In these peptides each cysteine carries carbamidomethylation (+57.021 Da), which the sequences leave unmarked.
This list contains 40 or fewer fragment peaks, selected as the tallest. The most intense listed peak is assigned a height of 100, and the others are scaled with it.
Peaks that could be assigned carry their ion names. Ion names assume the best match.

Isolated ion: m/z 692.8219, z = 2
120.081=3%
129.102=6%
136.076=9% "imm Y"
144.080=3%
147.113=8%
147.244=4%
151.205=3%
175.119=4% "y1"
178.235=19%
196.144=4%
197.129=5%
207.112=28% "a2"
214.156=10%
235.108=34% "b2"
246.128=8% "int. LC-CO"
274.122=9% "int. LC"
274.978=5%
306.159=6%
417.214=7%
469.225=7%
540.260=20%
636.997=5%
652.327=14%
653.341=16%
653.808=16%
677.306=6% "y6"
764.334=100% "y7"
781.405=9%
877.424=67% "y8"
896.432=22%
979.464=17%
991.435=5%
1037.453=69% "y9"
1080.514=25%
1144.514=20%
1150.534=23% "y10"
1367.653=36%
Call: AYLCISCAEAAR
P(correct): 99%
Next best: none in contention
Mods: only the fixed ones; Chemical formula: C57H93N17O19S2; Error: +1.3 ppm; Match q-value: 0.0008; Residues whose order the peaks leave open: A1-Y2, C7-A11

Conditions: Species listed for the study: Spodoptera frugiperda and Trichoplusia ni. Conditions of this sample: strain: High Five; material: cells; extract: tryptic peptides, high pH reversed-phase prefractionated; method: MaxQuant Andromeda peak list, HCD FTMS. Proteins were digested with trypsin. Fragment peaks have been charge-reduced to 1+ wherever their charge could be determined.